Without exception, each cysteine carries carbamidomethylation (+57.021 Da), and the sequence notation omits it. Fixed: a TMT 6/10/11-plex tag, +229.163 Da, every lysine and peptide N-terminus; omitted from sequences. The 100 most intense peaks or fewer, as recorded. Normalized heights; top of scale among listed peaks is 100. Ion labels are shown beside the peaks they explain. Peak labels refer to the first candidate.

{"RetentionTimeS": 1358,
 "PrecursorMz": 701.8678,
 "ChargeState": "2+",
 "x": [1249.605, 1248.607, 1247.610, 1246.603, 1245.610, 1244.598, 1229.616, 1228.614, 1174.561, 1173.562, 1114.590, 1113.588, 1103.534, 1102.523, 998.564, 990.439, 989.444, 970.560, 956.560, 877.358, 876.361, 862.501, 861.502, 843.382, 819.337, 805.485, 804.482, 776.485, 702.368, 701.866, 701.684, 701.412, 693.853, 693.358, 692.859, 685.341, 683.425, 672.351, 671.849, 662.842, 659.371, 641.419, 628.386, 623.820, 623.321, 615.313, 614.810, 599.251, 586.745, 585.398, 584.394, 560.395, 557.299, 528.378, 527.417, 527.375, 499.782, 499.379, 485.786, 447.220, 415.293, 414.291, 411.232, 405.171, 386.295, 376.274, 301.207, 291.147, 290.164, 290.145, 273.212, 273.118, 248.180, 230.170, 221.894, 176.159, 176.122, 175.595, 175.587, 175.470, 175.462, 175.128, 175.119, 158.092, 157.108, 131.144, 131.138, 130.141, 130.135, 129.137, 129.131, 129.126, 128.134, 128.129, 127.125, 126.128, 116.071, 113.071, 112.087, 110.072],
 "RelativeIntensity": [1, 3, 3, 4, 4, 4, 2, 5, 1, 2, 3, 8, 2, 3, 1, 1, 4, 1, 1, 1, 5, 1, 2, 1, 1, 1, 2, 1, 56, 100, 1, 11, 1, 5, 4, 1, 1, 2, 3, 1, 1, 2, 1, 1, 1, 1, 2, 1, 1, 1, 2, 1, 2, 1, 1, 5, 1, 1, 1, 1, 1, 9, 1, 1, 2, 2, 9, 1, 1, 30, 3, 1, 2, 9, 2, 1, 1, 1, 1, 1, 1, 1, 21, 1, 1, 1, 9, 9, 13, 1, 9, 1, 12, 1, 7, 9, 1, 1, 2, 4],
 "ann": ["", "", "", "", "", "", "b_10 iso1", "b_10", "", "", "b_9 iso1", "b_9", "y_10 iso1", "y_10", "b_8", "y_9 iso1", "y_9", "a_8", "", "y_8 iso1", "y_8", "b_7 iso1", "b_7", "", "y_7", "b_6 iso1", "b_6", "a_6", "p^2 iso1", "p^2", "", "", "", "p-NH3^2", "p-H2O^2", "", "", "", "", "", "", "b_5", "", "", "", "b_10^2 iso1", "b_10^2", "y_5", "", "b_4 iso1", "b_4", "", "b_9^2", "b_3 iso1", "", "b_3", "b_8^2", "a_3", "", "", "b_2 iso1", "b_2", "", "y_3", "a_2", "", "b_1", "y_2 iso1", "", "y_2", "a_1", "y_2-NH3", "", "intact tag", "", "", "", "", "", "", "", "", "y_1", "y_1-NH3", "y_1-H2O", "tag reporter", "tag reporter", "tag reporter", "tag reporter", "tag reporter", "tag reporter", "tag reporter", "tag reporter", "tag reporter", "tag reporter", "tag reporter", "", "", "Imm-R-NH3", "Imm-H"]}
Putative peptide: ALLGGYGHDDR (firm, 99%)
Modifications: only the fixed ones
Precursor mass error: +0.5 ppm
Share of listed intensity explained: 86%
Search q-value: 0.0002
Residues whose order the peaks leave open: none

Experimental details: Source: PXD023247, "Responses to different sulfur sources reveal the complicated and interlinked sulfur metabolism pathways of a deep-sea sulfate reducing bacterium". Taxon: Oceanidesulfovibrio marinus. Recorded for this sample: run type: fraction series; strain: CS1; material: cells. The peptides come from proteins digested with trypsin. Run on Q Exactive Plus, fragmented with HCD.